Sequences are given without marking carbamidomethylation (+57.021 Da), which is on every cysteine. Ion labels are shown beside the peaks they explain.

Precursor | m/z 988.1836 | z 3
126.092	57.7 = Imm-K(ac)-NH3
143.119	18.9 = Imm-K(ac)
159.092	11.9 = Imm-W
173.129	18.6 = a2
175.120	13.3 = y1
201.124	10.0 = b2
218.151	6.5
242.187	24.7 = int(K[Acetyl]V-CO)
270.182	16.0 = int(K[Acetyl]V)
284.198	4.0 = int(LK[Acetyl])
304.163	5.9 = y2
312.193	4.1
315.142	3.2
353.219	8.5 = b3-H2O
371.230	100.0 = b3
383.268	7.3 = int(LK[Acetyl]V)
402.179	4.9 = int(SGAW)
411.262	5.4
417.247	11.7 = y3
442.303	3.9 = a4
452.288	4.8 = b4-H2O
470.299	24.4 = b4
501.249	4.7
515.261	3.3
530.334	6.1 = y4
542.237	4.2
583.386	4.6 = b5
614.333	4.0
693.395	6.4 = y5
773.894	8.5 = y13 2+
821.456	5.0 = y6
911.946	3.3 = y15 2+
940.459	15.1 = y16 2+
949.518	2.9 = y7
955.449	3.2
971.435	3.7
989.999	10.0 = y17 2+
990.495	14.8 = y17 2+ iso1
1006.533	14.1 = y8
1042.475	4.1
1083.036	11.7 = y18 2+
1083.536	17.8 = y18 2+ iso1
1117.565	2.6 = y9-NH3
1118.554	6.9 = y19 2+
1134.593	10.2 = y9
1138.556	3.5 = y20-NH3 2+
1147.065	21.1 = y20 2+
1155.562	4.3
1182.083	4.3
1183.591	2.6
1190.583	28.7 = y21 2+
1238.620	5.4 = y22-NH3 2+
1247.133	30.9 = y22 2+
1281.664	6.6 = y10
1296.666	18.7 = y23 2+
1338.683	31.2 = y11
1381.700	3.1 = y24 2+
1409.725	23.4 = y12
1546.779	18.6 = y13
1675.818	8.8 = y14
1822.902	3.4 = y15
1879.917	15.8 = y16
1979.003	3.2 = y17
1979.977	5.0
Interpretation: SLK[Acetyl]VLSGAWVGFEHAGFQGQQYILER
Conf.: highly likely
PTMs: acetylation on K3 | Molecular formula: C137H204N36O38 | Monoisotopic mass: 2961.5137 Da | Error: +5.1 ppm | Intensity explained: 92% | Cleavages seen: 24 of 25 | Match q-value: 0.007 | Species: Homo sapiens | Stretches of unproven order: S1-L2

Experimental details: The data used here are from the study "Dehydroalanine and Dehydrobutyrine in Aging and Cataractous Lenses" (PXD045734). Taxonomy: Homo sapiens. Experimental condition: material: lens fiber cells; extract: urea-insoluble fraction; lens region: outer nucleus. Protease used: trypsin. Acquisition: HCD on Q Exactive.